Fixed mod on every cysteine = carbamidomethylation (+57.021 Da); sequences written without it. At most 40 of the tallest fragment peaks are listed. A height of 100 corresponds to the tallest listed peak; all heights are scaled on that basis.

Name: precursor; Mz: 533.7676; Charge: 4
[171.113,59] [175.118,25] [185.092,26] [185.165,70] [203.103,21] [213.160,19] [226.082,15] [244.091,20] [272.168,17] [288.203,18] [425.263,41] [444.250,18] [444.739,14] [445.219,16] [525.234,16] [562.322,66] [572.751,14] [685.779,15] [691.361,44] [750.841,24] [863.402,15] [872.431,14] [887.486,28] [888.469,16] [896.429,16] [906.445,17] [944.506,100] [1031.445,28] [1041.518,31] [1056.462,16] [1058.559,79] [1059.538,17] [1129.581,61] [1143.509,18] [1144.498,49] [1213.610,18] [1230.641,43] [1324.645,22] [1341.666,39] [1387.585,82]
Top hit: AVTTENGTQTANGPVEHHIR
Posterior probability: 0.99
Elemental formula: C88H142N30O32
Calculated monoisotopic mass: 2131.0406 Da
Mass error: +0.3 ppm
Explained intensity: 59%
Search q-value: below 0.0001
Organism: Sordaria macrospora
Order taken from the database: A1-V2, T3-Q9, P14-V15
Fragment assignments:
[171.113,59][b2] [175.118,25][y1] [185.092,26][TT-H2O internal] [185.165,70][unknown] [203.103,21][TT internal] [213.160,19][unknown] [226.082,15][EN-H2O internal] [244.091,20][EN internal] [272.168,17][unknown] [288.203,18][y2] [425.263,41][y3] [444.250,18][y7(2+)] [444.739,14][unknown] [445.219,16][unknown] [525.234,16][unknown] [562.322,66][y4] [572.751,14][unknown] [685.779,15][unknown] [691.361,44][y5] [750.841,24][unknown] [863.402,15][unknown] [872.431,14][unknown] [887.486,28][y7] [888.469,16][unknown] [896.429,16][unknown] [906.445,17][unknown] [944.506,100][y8] [1031.445,28][unknown] [1041.518,31][y9-NH3] [1056.462,16][unknown] [1058.559,79][y9] [1059.538,17][unknown] [1129.581,61][y10] [1143.509,18][unknown] [1144.498,49][unknown] [1213.610,18][y11-NH3] [1230.641,43][y11] [1324.645,22][unknown] [1341.666,39][y12-NH3] [1387.585,82][unknown]

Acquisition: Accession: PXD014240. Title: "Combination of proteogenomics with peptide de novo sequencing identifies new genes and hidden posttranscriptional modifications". Taxon: Sordaria macrospora. Experimental condition: strain: R19027 (wild type); genotype: wild type; genome: PRJNA391581; material: mycelium; time: 7 days; medium: BMM liquid medium; method: trypsin digestion, pH 8. The digestion used trypsin.